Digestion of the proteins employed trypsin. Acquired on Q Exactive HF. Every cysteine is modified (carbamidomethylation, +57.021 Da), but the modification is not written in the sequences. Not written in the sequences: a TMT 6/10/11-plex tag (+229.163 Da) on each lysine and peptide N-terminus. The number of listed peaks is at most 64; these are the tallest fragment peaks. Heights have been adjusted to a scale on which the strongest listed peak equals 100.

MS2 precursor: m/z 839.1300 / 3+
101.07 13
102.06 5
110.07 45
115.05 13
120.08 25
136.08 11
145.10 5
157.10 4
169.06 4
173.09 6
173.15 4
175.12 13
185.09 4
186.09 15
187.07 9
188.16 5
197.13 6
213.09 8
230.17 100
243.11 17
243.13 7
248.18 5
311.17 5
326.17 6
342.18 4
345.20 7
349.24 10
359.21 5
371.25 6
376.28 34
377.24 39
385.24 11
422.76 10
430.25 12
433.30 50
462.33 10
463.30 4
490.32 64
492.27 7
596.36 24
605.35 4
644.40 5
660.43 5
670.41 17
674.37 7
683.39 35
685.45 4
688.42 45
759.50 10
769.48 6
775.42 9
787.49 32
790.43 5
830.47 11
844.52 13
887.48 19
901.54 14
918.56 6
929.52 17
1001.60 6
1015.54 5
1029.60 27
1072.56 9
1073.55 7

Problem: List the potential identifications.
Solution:
  FLPTVGGQLETAGQGFSYGK (confident)

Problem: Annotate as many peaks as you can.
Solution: 101.07 = Q immonium, 102.06 = E immonium, 115.05 = int GG, 120.08 = F immonium, 136.08 = Y immonium, 145.10 = int TA-CO, 157.10 = int VG, 173.09 = int TA, 186.09 = int GQ, 230.17 = tag ion, 243.11 = int GGQ, 243.13 = int LE, 342.18 = int VGGQ, 349.24 = a1, 376.28 = y1, 377.24 = b1, 433.30 = y2, 462.33 = a2, 490.32 = b2, 596.36 = y3, 660.43 = a4, 670.41 = b4-H2O, 683.39 = y4, 688.42 = b4, 759.50 = a5, 769.48 = b5-H2O, 787.49 = b5, 830.47 = y5, 844.52 = b6, 887.48 = y6, 901.54 = b7, 1001.60 = a8, 1015.54 = y7, 1029.60 = b8, 1072.56 = y8